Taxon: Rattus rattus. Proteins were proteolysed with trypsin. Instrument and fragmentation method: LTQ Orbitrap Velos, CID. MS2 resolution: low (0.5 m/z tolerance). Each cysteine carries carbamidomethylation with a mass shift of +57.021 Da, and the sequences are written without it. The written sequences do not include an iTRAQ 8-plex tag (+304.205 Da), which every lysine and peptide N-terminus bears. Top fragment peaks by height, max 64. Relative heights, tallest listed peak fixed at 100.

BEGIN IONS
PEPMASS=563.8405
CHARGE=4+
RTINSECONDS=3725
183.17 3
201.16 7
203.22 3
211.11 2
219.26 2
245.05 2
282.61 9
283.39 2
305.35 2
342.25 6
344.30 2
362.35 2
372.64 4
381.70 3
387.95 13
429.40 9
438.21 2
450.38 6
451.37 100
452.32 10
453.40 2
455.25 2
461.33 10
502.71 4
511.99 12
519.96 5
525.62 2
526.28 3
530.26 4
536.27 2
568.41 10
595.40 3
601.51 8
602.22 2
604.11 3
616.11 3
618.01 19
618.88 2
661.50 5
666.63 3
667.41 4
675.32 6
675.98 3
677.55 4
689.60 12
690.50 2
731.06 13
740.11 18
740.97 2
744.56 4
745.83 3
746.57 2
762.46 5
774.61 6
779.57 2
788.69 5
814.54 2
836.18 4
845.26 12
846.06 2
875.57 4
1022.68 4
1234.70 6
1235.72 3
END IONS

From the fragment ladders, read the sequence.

Converting the precursor at m/z 563.8405 (4+) to neutral mass gives 2251.333 Da.

y ions: C-terminus first, starting mass water plus a proton (19.018):
y1 451.37: +432.35 = K(+304.21)
y3 677.55: +226.18 = a gap consistent with E + P, or L/I + L/I
y4 774.61: +97.06 = P
Delta (MH+ - last y): 1477.73 = a gap that this step does not resolve

b ladder from the N-terminus, baseline proton = 1.007:
b1 362.35: +361.34 = G with the terminal +304.21
b2 461.33: +98.98 = V
b4 661.50: +200.17 = a gap consistent with A + E, or L/I + S, or T + V
b5 762.46: +100.96 = T
b6 875.57: +113.11 = L/I
b7 1022.68: +147.11 = possibly F, or M(+15.99)
b9 1234.70: +212.02 = a gap consistent with D + P, or L/I + V

The complement of y 774.61 lies 244.04 from b 1234.70: a gap consistent with D + E, or F + P, or L/I + M, or M(+15.99) + P

From these steps alone: GV<gap 200.17>TL<gap 147.11><gap 212.02><gap 244.04>P<gap 226.18>K. L stands for leucine or isoleucine, which have the same mass.

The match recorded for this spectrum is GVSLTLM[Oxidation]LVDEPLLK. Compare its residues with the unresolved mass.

200.17 = SL (calculated 200.116)
147.11 = M[Oxidation] (calculated 147.035)
212.02 = LV (calculated 212.152)
244.04 = DE (calculated 244.070)
226.18 = LL (calculated 226.168)
The peptide's calculated mass is 2251.332 Da.

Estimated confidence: confident
Interpreted peaks: y2++ at 282.61, b1 at 362.35, y4++ at 387.95, y1 at 451.37, y1 isotope at 452.32, b2 at 461.33, b7++ at 511.99, b8++ at 568.41, y8++ at 616.11, b9++ at 618.01, b4 at 661.50, y3 at 677.55, y9++ at 689.60, b11-H2O++ at 731.06, b11++ at 740.11, b5-H2O at 744.56, b5 at 762.46, y4 at 774.61, b13++ at 845.26, b6 at 875.57, b7 at 1022.68, b9 at 1234.70, b9 isotope at 1235.72